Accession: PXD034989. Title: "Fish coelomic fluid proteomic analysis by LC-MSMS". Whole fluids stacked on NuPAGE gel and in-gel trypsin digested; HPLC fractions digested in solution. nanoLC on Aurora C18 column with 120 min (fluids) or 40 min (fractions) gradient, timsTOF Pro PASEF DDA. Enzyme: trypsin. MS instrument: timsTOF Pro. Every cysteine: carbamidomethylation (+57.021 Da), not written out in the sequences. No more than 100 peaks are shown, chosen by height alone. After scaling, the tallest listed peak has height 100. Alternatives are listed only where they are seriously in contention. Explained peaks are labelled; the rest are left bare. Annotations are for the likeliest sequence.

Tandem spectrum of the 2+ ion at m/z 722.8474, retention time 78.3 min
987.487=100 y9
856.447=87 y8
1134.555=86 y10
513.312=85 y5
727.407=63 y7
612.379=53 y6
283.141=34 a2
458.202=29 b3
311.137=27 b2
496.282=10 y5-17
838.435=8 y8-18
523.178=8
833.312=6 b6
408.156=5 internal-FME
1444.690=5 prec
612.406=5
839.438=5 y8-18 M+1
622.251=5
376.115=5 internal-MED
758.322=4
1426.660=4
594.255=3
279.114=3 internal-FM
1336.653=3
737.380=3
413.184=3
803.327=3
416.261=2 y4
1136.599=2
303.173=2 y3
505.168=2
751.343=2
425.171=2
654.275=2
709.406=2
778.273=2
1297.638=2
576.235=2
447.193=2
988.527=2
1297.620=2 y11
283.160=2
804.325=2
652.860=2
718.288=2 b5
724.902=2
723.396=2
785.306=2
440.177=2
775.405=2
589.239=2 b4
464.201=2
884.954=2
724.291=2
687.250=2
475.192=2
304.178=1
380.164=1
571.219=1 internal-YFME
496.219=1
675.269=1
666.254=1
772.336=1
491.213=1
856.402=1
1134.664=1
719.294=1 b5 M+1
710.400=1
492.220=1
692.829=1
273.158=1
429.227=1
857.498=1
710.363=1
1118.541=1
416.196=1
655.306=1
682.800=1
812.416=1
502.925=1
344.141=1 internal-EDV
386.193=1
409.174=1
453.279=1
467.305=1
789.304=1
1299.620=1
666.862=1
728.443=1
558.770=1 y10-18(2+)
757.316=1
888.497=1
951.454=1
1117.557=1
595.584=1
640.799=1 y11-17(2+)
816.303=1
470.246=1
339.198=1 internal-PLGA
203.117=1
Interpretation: FYFMEDVPLGAR
P(correct): 99%
Modified residues: none | Formula: C68H97N15O18S | Calculated mass: 1443.6857 Da | Error: -3.8 ppm | Bonds covered: 9 of 11 | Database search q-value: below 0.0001 | Protein: Serpin family A member 10 (serpina10b, A0A8C9YVY0)